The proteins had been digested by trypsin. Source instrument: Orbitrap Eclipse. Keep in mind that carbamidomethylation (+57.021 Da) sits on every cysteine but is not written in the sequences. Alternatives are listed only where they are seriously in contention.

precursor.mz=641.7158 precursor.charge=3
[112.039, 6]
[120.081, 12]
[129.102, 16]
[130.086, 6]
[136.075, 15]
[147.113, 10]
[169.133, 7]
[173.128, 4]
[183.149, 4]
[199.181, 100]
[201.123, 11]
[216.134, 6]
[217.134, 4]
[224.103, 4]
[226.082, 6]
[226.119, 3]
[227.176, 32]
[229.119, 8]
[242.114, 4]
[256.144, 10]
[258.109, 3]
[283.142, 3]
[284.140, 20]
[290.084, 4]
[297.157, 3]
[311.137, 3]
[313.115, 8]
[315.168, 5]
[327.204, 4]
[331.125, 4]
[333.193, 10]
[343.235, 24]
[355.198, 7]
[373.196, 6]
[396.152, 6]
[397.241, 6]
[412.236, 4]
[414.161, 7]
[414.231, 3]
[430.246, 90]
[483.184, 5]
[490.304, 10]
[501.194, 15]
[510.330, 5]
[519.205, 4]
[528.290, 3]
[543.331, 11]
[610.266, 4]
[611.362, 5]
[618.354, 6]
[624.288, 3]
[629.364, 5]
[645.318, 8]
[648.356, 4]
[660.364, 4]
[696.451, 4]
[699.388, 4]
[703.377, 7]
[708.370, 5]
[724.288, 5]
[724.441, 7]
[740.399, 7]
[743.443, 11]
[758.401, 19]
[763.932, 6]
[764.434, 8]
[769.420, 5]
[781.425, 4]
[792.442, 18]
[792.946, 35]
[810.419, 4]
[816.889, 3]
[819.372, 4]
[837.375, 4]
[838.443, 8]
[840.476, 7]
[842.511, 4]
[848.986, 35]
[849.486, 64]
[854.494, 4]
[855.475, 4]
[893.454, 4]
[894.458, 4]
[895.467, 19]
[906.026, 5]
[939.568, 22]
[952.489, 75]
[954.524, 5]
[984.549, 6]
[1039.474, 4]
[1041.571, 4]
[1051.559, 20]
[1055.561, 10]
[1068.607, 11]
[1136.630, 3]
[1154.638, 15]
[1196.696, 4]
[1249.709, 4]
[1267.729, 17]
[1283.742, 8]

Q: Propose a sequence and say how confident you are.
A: LILGGSVSKEPVTVIPWK
P(correct): 0.99

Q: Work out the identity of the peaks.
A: 199.181 = a2 | 430.246 = y3 | 849.486 = y16++ M+1 | 848.986 = y16++ | 792.946 = y15++ M+1 | 227.176 = b2 | 939.568 = y8 | 792.442 = y15++ | 129.102 = y1-H2O | 743.443 = y6 | 543.331 = y4 | 1068.607 = y9 | 147.113 = y1 | 333.193 = y2 | 764.434 = y14++ M+1 | 1283.742 = y11 | 840.476 = y16-NH3++ | 355.198 = int. KEP | 397.241 = int. PVTV | 130.086 = y1-NH3 | 763.932 = y14++ | 510.330 = int. PVTVI | 315.168 = int. LGGS | 1196.696 = y10 | 842.511 = y7 | 412.236 = y3-H2O